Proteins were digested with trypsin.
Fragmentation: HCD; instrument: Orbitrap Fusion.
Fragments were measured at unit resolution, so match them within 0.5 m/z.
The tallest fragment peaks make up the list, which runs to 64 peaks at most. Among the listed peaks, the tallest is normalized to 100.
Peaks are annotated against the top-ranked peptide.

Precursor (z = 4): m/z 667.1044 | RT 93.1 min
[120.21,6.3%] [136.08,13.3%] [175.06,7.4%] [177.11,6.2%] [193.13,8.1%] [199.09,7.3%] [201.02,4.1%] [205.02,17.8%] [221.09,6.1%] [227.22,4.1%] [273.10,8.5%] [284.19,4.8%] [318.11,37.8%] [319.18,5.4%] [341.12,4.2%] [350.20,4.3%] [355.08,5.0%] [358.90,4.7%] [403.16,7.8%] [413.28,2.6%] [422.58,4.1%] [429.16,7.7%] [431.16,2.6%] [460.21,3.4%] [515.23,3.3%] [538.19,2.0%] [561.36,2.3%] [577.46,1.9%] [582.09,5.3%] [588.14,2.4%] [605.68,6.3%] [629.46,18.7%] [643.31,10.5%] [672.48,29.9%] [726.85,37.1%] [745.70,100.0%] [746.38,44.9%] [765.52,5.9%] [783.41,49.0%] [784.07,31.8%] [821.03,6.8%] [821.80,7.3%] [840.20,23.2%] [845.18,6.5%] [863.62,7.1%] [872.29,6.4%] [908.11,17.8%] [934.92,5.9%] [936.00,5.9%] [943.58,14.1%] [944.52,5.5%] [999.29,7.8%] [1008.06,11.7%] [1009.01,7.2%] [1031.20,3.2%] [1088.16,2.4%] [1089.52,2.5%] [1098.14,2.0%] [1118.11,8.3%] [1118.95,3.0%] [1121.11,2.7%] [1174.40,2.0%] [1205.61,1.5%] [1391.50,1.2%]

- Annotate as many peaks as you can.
  175.06 is y1 +R | 460.21 is y3 +RE | 561.36 is y4 +T | 643.31 is y11++ | 765.52 is y13++ +ED | 582.09 is y15+++ +TL | 908.11 is y16++ +A | 943.58 is y17++ +A | 629.46 is y17+++ | 1008.06 is y18++ +E | 672.48 is y18+++ | 1089.52 is y19++ +Y | 726.85 is y19+++ | 1118.11 is y20++ +G | 745.70 is y20+++ | 783.41 is y21+++ +L | 840.20 is y23+++ +GL | 205.02 is b2 +FG | 318.11 is b3 +L | 431.16 is b4 +L | 413.28 is b4-H2O | 177.11 is a2 | 136.08 is Imm-Y

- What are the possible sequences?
  FGLLGYEAATLEDVGREIGLTRER (very strong, 99%)